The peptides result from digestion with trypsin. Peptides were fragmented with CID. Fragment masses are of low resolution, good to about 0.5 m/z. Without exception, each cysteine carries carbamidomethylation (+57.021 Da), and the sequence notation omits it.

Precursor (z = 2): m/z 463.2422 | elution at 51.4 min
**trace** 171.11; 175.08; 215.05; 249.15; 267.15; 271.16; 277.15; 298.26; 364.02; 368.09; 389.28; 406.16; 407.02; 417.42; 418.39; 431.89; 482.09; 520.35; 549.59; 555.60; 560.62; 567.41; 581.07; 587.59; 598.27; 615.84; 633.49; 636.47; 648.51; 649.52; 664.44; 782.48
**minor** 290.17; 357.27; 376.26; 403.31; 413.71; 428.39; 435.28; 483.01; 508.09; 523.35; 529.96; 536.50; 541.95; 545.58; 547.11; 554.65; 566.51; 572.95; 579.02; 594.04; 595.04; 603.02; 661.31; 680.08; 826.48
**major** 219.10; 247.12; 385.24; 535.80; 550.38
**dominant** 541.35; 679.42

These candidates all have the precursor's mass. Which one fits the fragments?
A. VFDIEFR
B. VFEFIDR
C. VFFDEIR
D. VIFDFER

It's B: VFEFIDR. Ion matches (b and y): 5 for A, 11 for B, 6 for C and 5 for D.

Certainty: 0.99
Annotated peaks:
m/z 290.17: y2 +DR
m/z 403.31: y3 +I
m/z 550.38: y4 +F
m/z 679.42: y5 +E
m/z 826.48: y6 +F
m/z 247.12: b2 +VF
m/z 376.26: b3 +E
m/z 523.35: b4 +F
m/z 636.47: b5 +I
m/z 385.24: y3-H2O
m/z 661.31: y5-H2O
m/z 219.10: a2